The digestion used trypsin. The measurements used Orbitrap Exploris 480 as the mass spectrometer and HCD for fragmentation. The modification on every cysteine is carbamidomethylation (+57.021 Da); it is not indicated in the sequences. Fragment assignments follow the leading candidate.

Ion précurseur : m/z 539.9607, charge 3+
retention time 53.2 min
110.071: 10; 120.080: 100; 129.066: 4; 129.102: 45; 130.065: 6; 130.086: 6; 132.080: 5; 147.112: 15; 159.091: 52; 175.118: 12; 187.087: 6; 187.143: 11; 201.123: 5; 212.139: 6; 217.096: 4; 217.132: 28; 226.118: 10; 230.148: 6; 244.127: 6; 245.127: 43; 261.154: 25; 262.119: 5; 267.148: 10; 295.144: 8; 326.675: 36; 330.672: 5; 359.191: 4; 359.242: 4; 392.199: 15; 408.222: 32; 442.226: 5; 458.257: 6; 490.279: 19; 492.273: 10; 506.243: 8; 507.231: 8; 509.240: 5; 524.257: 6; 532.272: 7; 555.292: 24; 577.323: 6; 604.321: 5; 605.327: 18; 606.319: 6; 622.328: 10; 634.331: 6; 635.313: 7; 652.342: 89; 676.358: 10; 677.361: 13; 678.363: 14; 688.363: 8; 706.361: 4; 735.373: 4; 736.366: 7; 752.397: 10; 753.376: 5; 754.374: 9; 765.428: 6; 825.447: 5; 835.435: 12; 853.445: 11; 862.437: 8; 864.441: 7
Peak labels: 120.080: immonium F, 652.342: y5, 129.102: y1-H2O, 245.127: int(PF), 326.675: y5++, 408.222: y3, 217.132: int(PF-CO), 261.154: y2, 555.292: y4, 605.327: b5, 147.112: y1, 835.435: b7-H2O, 853.445: b7, 267.148: int(FF-CO), 752.397: b6, 295.144: int(FF), 635.313: y5-NH3, 230.148: b2, 212.139: b2-H2O, 244.127: y2-NH3, 130.086: y1-NH3, 458.257: b4, 765.428: y6, 262.119: int(FN), 825.447: a7, 735.373: b6-NH3, 359.191: b3
Proposed peptide: TKEVFFTLPFFNK
Assignment confidence: probable, 90%
Mods: none
Cleavages seen: 11 of 12
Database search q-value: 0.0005
Observed mass: 1616.860 Da
Order not shown by the fragments: T1-K2